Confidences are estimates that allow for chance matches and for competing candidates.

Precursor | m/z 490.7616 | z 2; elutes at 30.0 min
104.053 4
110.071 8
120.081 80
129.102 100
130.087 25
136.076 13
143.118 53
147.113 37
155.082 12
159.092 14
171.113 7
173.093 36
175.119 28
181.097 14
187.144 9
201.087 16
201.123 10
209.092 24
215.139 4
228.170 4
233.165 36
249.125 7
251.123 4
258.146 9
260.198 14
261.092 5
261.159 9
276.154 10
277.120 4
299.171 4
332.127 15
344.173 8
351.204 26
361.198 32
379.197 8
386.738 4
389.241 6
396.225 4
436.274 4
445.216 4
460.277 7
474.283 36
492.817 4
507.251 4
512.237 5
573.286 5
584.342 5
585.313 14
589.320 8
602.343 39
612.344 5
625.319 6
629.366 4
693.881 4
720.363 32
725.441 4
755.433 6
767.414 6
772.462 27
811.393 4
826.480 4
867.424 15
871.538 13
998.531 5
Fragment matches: 147.11 y1+; 276.15 y2+; 389.24 y3+; 460.28 y4+; 589.32 y5+; 720.36 y6+; 867.42 y7+; 261.16 b2+; 129.10 y1-H2O+; 130.09 y1-NH3+; 258.15 y2-H2O+; 233.17 a2+; 332.13 int(MEA); 104.05 M immonium; 120.08 F immonium
Putative IDs:
#1 LFMEALEK [secure]
Modifications: none
Elemental formula: C45H73N9O13S
Precursor error: +3.9 ppm
Intensity explained: 40%
Bond coverage: 7 of 7
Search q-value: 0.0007

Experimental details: Proteins were cut into peptides with trypsin. The method of fragmentation was HCD.